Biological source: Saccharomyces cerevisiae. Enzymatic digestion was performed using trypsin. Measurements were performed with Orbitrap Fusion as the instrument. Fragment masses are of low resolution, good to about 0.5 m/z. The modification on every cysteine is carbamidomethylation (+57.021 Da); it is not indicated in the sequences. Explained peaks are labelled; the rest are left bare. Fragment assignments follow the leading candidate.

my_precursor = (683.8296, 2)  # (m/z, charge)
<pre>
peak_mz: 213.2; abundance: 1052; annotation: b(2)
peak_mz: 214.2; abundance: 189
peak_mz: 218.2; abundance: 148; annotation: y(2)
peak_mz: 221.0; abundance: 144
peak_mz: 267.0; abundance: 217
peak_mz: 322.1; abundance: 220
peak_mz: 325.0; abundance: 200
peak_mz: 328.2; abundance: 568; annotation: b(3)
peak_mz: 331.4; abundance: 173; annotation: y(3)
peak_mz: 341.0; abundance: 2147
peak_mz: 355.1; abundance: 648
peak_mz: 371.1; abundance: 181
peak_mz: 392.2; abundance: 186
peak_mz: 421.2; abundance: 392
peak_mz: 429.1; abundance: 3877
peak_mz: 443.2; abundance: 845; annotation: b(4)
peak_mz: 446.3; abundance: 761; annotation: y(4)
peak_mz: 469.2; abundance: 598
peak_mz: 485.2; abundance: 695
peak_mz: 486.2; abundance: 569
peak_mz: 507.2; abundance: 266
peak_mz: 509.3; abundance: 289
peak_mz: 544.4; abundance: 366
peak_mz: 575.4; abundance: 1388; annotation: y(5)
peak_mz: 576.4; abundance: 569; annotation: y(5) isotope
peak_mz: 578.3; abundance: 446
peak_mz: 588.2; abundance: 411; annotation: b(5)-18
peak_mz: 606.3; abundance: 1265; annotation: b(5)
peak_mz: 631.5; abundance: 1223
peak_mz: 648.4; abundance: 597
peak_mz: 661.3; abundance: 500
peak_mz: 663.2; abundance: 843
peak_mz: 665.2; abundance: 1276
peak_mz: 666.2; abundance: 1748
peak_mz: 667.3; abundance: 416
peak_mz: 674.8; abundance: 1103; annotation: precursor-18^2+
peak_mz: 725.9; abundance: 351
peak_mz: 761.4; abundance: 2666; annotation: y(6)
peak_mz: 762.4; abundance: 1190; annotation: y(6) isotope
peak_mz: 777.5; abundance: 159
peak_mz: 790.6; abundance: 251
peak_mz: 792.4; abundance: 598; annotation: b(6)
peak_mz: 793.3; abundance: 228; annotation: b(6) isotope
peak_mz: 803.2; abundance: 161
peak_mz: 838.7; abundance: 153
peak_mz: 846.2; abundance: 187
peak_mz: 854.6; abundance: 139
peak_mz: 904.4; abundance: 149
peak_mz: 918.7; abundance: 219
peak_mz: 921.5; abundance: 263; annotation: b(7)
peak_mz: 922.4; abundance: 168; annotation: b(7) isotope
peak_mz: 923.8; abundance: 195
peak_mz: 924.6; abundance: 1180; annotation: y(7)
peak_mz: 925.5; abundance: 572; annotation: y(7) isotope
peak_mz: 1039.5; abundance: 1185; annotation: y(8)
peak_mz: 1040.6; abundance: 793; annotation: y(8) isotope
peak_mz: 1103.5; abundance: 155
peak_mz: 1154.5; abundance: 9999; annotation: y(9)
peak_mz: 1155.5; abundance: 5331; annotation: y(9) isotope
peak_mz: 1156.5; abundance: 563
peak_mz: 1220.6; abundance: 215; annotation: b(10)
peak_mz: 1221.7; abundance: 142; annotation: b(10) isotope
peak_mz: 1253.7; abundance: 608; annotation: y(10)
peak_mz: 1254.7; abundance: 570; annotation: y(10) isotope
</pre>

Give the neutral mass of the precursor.
The calculation (m/z − 1.00728) × 2 returns 1365.645 Da.

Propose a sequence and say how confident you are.
IVDDYWES(+27.99)LAK
Probability correct: 90%
Not ruled out: n/a

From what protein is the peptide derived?
SWI/SNF global transcription activator complex subunit SWP82 (SWP82, P43554), residues 206 to 216.

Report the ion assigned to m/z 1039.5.
m/z 1039.5 is labelled y(8), which refers to the last 8 residues (DYWESLAK), charge 1+.

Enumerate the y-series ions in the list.
y2, y3, y4, y5, y6, y7, y8, y9 and y10.

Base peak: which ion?
That's y(9) at m/z 1154.5, in other words the last 9 residues (DDYWESLAK), charge 1+.